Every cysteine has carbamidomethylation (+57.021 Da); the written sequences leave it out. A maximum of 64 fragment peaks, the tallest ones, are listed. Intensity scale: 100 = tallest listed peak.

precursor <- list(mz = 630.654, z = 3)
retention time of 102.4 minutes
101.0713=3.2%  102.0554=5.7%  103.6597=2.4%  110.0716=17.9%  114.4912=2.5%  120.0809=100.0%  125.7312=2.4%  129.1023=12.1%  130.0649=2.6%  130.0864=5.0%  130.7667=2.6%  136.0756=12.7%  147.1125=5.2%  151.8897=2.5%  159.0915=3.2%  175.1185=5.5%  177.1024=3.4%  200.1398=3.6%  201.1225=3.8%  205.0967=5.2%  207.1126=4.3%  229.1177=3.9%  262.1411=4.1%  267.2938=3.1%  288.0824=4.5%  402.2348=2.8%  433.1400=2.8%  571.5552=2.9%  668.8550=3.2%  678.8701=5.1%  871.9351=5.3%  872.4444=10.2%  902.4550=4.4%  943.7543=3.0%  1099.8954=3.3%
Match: FGDDVVEIIKDSNPVDK
Posterior probability: 90%
Alternatives: n/a
Modifications: none | Share of listed intensity explained: 67% | Order not fixed by the main ion series: D3-V5, V6-I9, K10-V15
What each peak is: y1 147.11; y2 262.14; y8 902.46; y12^2 678.87; y16^2 871.94; b2 205.10; y1-18 129.10; y1-17 130.09; a2 177.10; internal-VE-28 201.12; internal-VE 229.12; internal-GDD 288.08; imm E 102.06; imm F 120.08; y16^2 M+1 872.44

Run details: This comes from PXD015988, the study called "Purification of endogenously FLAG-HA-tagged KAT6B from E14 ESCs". The sample was sourced from Mus musculus. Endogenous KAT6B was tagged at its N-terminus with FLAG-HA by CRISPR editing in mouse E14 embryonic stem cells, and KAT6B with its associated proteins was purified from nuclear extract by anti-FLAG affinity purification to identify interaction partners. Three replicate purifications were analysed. The sample: strain: E14 embryonic stem cells; material: nuclear extract; genotype: endogenous N-terminal FLAG-HA-tagged Kat6b; treatment: FLAG affinity purification, bait KAT6B; extract: anti-FLAG pull-down eluate, in-gel trypsin digest. Enzymatic digestion was performed using trypsin. Recorded with HCD fragmentation (instrument: Orbitrap Fusion Lumos).